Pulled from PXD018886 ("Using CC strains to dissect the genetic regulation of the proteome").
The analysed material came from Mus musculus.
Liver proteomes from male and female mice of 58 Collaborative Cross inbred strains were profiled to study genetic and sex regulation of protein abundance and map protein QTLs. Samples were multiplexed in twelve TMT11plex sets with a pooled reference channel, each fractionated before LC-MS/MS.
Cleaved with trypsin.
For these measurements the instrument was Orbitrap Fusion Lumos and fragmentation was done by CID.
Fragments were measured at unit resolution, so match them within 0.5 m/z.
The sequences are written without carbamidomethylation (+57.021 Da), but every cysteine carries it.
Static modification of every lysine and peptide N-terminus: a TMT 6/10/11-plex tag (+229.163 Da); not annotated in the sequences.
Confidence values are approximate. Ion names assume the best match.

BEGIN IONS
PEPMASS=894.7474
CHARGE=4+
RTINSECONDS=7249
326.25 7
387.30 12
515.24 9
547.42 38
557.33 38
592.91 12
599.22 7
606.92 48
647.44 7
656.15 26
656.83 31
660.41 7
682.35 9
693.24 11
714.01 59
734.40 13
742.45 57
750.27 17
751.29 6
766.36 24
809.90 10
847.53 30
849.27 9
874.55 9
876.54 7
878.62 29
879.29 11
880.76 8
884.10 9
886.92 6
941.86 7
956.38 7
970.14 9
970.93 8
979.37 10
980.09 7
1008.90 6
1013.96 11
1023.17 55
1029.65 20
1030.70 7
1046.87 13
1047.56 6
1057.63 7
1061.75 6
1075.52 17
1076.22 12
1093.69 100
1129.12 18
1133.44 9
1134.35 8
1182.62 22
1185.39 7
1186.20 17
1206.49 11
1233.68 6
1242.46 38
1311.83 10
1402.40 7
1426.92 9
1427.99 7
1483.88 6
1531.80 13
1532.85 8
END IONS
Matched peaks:
mz,ion
693.24,y6+
750.27,y7+ +G
849.27,y8+ +V
1093.69,y10+ +PM(ox)
547.42,y10++
1206.49,y11+ +L
1531.80,y14+ +PDI
766.36,y14++
809.90,y15++ +S
941.86,y17++ +TY
1046.87,y19++ +PI
1133.44,y21++ +N(deam)G
1182.62,y22++ +V
1402.40,y26++
387.30,b3++ +KAD
557.33,b6++ +IIN
606.92,b7++ +V
1311.83,b8+ +V
656.83,b8++
1426.92,b9+ +N(deam)
714.01,b9++
1483.88,b10+ +G
742.45,b10++
847.53,b12++ +PI
1023.17,b15++ +TYS
1129.12,b17++ +PD
1242.46,b19++ +IL
979.37,y9-NH3+ or b14++
1075.52,y20++ or y10-H2O+
751.29,y7+ isotope
1427.99,b9+ isotope
1532.85,y14+ isotope
Interpretation: KADIINVVN(deam)GPITYSPDILPM(ox)VGPHQGVR (prob. 0.95)
Formula: C155[13C]8H265N39[15N]2O46S
Error: +0.5 ppm
Matched intensity: 70%
Bond coverage: 15 of 28
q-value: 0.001
From protein: Dimethylglycine dehydrogenase, mitochondrial (Dmgdh, Q9DBT9)
Residues: 354-382
Organism: Mus musculus
Measured neutral mass: 3574.960 Da
Order taken from the database: K1-D3, I4-N6, P11-I12, T13-Y14, P16-D17, P20-M21, P24-R29